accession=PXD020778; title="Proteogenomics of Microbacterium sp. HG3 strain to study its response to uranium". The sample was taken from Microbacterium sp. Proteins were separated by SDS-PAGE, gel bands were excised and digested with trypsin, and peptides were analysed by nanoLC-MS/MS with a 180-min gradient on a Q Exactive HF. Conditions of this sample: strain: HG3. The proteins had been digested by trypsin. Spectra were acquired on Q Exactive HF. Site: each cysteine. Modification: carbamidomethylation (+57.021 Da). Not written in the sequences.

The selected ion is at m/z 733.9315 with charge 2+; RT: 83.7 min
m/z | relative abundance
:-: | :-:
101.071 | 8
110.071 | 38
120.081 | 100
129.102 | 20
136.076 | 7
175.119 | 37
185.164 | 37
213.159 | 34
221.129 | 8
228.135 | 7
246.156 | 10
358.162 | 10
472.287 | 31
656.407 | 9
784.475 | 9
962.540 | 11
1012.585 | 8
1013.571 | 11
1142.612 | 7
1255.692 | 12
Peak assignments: 175.119 -> y1 | 472.287 -> y4 | 656.407 -> y6 | 784.475 -> y7 | 1012.585 -> y9 | 213.159 -> b2 | 185.164 -> a2 | 358.162 -> internal LED | 101.071 -> imm. Q
Peptide call: IVLEDIQAIPSIR
Conf.: confident
Chemical formula: C66H115N17O20
Calculated mass: 1465.8504 Da
Share of listed intensity explained: 44%
Cleavages seen: 6 of 12
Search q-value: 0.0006
Observed mass: 1465.848 Da